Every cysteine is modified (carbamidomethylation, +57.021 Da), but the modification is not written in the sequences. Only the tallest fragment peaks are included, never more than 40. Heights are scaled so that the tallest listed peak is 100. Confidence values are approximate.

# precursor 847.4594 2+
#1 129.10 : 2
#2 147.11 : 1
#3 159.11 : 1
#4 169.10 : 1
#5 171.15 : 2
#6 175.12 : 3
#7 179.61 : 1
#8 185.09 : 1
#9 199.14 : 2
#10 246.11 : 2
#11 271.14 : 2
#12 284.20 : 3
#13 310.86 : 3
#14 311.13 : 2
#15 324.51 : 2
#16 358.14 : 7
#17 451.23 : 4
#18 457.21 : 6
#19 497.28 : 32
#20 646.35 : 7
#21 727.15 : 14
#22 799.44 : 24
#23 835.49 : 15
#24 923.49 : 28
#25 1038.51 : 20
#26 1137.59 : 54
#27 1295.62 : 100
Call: VVSSAIVDKYIGESAR, probability 0.90
Calculated mass: 1692.9046 Da; Precursor mass error: -0.2 ppm; Matched intensity: 33%; Bond coverage: 5 of 15; Protein: AAA+ ATPase domain-containing protein (CHLRE_17g710150v5, A8IR41); Location: 201-216; Organism: Chlamydomonas reinhardtii; Measured neutral mass: 1692.904 Da; Stretches of unproven order: S3-I6, K9-A15
Ion assignments:
175.12: y1
923.49: y8
1038.51: y9
1137.59: y10
199.14: b2
171.15: a2
246.11: int. SSA

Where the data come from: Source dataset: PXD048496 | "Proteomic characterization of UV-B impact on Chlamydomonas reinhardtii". Material from Chlamydomonas reinhardtii was analysed. Conditions of this sample: material: cells, membrane-enriched pellet; treatment: control (UV-B blocked); time: 16 h; medium: High Salt Medium. Digestion enzyme: trypsin. Acquisition was done on Q Exactive HF.